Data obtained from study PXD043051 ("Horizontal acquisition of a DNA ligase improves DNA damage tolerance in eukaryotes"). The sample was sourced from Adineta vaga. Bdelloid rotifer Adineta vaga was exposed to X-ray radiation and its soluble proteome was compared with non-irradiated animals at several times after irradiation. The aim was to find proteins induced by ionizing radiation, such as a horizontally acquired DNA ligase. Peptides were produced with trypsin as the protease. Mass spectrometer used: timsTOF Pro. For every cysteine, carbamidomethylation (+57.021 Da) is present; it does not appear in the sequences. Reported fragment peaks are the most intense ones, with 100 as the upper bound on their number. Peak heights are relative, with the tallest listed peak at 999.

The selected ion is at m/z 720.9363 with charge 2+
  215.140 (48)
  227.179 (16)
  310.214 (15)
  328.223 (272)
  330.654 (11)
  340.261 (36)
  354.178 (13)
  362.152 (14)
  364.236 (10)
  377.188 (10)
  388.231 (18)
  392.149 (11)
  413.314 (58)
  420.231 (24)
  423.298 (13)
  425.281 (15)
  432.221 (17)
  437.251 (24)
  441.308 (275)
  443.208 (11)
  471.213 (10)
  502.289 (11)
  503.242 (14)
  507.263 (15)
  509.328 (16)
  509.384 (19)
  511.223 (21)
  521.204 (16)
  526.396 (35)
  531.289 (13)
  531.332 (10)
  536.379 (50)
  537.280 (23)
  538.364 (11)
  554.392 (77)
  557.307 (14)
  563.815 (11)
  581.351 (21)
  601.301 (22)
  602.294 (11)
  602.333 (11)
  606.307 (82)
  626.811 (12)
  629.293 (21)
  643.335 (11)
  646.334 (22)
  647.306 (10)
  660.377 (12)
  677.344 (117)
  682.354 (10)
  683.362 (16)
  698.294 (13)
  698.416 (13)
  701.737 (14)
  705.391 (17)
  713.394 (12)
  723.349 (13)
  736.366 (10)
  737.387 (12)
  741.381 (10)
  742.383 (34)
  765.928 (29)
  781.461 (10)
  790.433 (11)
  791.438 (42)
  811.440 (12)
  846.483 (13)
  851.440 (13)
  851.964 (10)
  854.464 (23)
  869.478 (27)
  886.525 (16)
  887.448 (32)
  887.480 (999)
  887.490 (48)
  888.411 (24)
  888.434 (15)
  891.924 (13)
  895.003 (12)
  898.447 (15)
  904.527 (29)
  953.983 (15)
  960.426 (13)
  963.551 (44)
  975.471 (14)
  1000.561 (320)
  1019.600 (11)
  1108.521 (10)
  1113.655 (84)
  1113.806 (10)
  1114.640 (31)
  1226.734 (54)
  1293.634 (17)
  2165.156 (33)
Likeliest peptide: TLLIIPIAWCLK (confidence 0.99)
Error: +0.4 ppm | Matched intensity: 67% | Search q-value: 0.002 | Observed mass: 1439.858 Da | Residues whose order the peaks leave open: T1-L2, C10-K12
Marked peaks: y3 at 420.231, y4 at 606.307, y5 at 677.344, y6 at 790.433, y7 at 887.480, y8 at 1000.561, y9 at 1113.655, y10 at 1226.734, b2 at 215.140, b3 at 328.223, b4 at 441.308, b5 at 554.392, b3-H2O at 310.214, b4-H2O at 423.298, b5-H2O at 536.379, a4 at 413.314, a5 at 526.396, LLI internal at 340.261, PIAWCL internal at 741.381